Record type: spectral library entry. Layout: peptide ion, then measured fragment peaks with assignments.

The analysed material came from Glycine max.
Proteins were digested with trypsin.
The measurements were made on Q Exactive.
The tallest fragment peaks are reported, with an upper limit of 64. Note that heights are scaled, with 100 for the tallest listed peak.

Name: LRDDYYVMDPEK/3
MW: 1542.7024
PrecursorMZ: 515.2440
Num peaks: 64
110.072 39
119.049 3
120.081 29
129.103 64 y1-H2O
130.087 12 y1-NH3
136.076 60 imm. Y
143.118 100
147.113 16 y1
155.117 2
156.076 5
157.097 3
157.134 4
158.093 5
159.091 2
167.093 5
171.113 29
173.129 6
175.119 14
178.054 2
185.091 4
185.129 3
185.165 6
187.108 10 y3^2
187.144 10
195.088 13
199.108 7
200.139 5
201.124 9
204.135 2
213.100 2
213.161 2
215.139 3
227.102 8
228.134 2
235.107 12
244.094 3
253.165 2 b2-NH3
258.145 5 y2-H2O
266.161 3
275.171 5
284.171 5
284.199 7
286.142 5
288.205 2
308.173 2
318.161 2
323.182 2
341.194 11
373.209 26 y3
441.269 2
448.215 2
454.276 6
497.052 6
500.247 27 b4
547.284 11
619.278 3 y5
646.353 7
663.305 12 b5
745.416 6
798.377 7 a6
826.369 5 b6
853.451 2
859.456 3
982.488 2
ID confidence: 99%

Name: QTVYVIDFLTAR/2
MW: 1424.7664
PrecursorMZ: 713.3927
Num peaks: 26
99.551 10
120.081 47 imm. F
136.076 100 imm. Y
140.071 21
175.120 19 y1
184.108 18
185.093 14
194.092 10
212.104 52 b2-H2O
213.087 11 b2-NH3
230.114 14 b2
231.855 10
235.144 14 int VY-CO
263.141 10 int VY
290.090 10
311.172 38 b3-H2O
312.672 9
347.209 12 y3
402.034 9
607.357 41 y5
621.037 13
722.379 17 y6
835.467 52 y7
934.540 35 y8
1097.601 21 y9
1196.666 14 y10
ID confidence: 99%

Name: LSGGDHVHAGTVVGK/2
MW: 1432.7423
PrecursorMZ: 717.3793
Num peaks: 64
101.108 5 imm. K
110.072 30 imm. H
129.103 54 y1-H2O
130.086 26 y1-NH3
141.103 5
147.113 36 y1
173.128 17 a2
178.134 7
186.124 21 y2-H2O
187.108 9 y2-NH3
201.124 14 b2
204.134 100 y2
209.104 7 int HA
209.139 5 int HV-CO
237.135 8 int HV
240.134 7 b3-H2O
303.203 43 y3
349.162 6
402.273 7 y4
407.683 7
409.682 5
437.711 6 b9^2
438.201 6
448.232 6
451.199 18
452.225 6
454.168 8
460.205 8
466.228 19 b10^2
493.741 6
494.735 9
498.734 6
502.742 6
507.742 44 b11-H2O^2
509.740 5
516.747 23 b11^2
539.258 15 a6
543.278 8
549.240 5 b6-H2O
552.285 9
553.237 7
557.277 6 b12-H2O^2
560.342 10 y6
565.310 9
567.253 23 b6
617.328 5
631.376 10 y7
638.327 15 a7
660.834 7 y14^2
666.321 21 b7
690.296 5
768.437 21 y8
775.380 7 a8
803.380 15 b8
814.362 6
867.506 6 y9
874.418 13 b9
901.391 6
931.444 8 b10
1014.476 16 b11-H2O
1032.481 9 b11
1103.573 5
1113.548 7 b12-H2O
1131.560 8 b12
ID confidence: 99%